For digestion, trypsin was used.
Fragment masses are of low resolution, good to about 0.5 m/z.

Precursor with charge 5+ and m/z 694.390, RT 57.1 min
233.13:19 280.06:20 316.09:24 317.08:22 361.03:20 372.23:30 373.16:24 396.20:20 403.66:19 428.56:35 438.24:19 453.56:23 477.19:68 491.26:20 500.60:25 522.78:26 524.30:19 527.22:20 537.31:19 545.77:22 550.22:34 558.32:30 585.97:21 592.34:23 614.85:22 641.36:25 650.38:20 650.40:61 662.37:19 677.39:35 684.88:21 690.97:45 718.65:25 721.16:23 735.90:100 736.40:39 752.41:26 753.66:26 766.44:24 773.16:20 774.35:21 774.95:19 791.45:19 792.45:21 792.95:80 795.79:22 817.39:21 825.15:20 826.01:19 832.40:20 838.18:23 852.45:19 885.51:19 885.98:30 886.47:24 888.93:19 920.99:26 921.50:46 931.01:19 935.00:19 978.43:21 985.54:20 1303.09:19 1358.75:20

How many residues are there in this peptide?
It contains 32 residues.

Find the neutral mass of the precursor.
3466.914 Da, found by subtracting 1.00728 from the m/z and multiplying the difference by 5.

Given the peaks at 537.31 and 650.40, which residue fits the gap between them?
The distance between the peaks is 113.09, which fits the residue mass of leucine or isoleucine (L/I), 113.08.

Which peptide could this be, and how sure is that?
PLVQVLKISSFSAEQAGEILEIAMDIKANPKK
P(correct): 99%

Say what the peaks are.
372.23 -> y(3); 438.24 -> b(4); 522.78 -> y(9)(2+); 537.31 -> b(5); 558.32 -> y(10)(2+); 650.40 -> b(6); 690.97 -> precursor-H2O(5+); 735.90 -> y(13)(2+); 792.95 -> y(14)(2+); 885.98 -> y(16)(2+); 921.50 -> y(17)(2+); 985.54 -> y(18)(2+)

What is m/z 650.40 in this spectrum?
Ion: b(6). m/z: 650.40. Corresponds to the first 6 residues (PLVQVL), charge 1+.